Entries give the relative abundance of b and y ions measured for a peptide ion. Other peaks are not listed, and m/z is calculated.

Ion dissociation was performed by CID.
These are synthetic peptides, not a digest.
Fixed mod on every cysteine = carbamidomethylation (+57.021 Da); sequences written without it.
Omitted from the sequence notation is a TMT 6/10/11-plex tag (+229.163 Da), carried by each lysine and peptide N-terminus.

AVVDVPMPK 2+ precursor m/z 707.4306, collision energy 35
301.207 <9> = b1
376.276 <3> = y1
400.276 <14> = b2
400.749 <2> = y5++
473.328 <75> = y2
499.344 <11> = b3
604.369 <4> = y3
614.371 <100> = b4
701.422 <12> = y4
713.440 <11> = b5
800.490 <37> = y5
810.492 <4> = b6
915.517 <12> = y6
941.533 <14> = b7
1014.586 <10> = y7
1113.654 <6> = y8

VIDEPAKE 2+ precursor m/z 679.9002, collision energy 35
329.239 <21> = b1
401.729 <1> = y5++
442.323 <14> = b2
459.243 <3> = y6++
505.318 <7> = y2
515.785 <3> = y7++
557.350 <100> = b3
576.355 <5> = y3
606.374 <23> = b7++
673.408 <41> = y4
686.392 <16> = b4
783.445 <2> = b5
802.451 <61> = y5
854.482 <8> = b6
917.478 <19> = y6
1030.562 <28> = y7

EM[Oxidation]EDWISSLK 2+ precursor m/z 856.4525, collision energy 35
359.213 <10> = b1
376.276 <25> = y1
489.360 <11> = y2
506.248 <2> = b2
576.392 <14> = y3
635.291 <6> = b3
663.424 <37> = y4
750.318 <60> = b4
776.508 <17> = y5
936.397 <12> = b5
962.587 <100> = y6
1049.481 <17> = b6
1077.614 <15> = y7
1136.513 <5> = b7
1206.657 <7> = y8
1223.545 <4> = b8
1336.629 <8> = b9
1353.692 <5> = y9

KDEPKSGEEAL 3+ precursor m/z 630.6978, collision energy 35
294.218 <4> = b1++
351.731 <60> = b2++
416.252 <27> = b3++
464.779 <1> = b4++
530.298 <2> = y8++
587.428 <100> = b1
594.819 <2> = y9++
605.278 <2> = y6
643.408 <6> = b5++
686.924 <1> = b6++
702.455 <9> = b2
715.435 <4> = b7++
779.956 <7> = b8++
831.498 <9> = b3
844.477 <13> = b9++
879.996 <7> = b10++
928.550 <1> = b4
1059.588 <13> = y8
1188.631 <12> = y9
1303.658 <1> = y10

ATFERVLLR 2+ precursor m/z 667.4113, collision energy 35
288.203 <6> = y2
301.207 <20> = b1
328.732 <2> = y5++
401.287 <8> = y3
402.255 <14> = b2
417.737 <12> = b5++
466.787 <2> = y7++
467.271 <8> = b6++
500.355 <41> = y4
517.311 <12> = y8++
523.813 <25> = b7++
549.323 <16> = b3
580.355 <73> = b8++
656.457 <47> = y5
678.366 <76> = b4
785.499 <6> = y6
834.467 <14> = b5
932.568 <8> = y7
933.536 <6> = b6
1033.615 <10> = y8
1046.620 <14> = b7
1159.704 <100> = b8

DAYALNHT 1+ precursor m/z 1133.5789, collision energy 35
345.197 <5> = b1
416.234 <8> = b2
555.289 <5> = y5
579.298 <29> = b3
650.335 <57> = b4
718.352 <5> = y6
763.419 <66> = b5
789.389 <32> = y7
877.462 <99> = b6
1014.521 <100> = b7